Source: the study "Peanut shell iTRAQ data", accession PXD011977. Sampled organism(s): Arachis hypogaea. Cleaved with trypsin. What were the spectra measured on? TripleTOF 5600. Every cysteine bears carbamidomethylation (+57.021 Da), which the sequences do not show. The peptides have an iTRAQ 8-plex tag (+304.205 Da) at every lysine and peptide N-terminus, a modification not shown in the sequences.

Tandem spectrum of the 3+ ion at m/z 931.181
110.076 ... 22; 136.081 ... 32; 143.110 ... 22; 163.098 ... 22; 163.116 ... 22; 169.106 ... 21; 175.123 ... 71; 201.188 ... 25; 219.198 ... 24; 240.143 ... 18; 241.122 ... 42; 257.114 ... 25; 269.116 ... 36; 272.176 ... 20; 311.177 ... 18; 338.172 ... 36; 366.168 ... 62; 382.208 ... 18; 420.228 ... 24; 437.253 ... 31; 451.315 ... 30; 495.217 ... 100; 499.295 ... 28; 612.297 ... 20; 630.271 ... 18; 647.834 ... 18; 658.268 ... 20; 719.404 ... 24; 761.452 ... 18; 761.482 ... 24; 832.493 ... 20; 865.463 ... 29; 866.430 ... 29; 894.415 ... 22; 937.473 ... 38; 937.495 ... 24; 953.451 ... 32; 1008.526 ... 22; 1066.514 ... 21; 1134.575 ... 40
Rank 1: DVEAFAASGAAAAAAPAAAAAPAAAK
Estimated probability: 60%
Other contenders: something unlisted (40%)
Assigned peaks:
110.076 ... 22 ?; 136.081 ... 32 ?; 143.110 ... 22 ?; 163.098 ... 22 ?; 163.116 ... 22 ?; 169.106 ... 21 ?; 175.123 ... 71 ?; 201.188 ... 25 ?; 219.198 ... 24 ?; 240.143 ... 18 ?; 241.122 ... 42 ?; 257.114 ... 25 ?; 269.116 ... 36 ?; 272.176 ... 20 ?; 311.177 ... 18 ?; 338.172 ... 36 ?; 366.168 ... 62 ?; 382.208 ... 18 ?; 420.228 ... 24 ?; 437.253 ... 31 ?; 451.315 ... 30 y1; 495.217 ... 100 ?; 499.295 ... 28 ?; 612.297 ... 20 ?; 630.271 ... 18 ?; 647.834 ... 18 ?; 658.268 ... 20 ?; 719.404 ... 24 ?; 761.452 ... 18 ?; 761.482 ... 24 y5; 832.493 ... 20 ?; 865.463 ... 29 ?; 866.430 ... 29 ?; 894.415 ... 22 ?; 937.473 ... 38 ?; 937.495 ... 24 b6; 953.451 ... 32 ?; 1008.526 ... 22 b7; 1066.514 ... 21 ?; 1134.575 ... 40 b9-H2O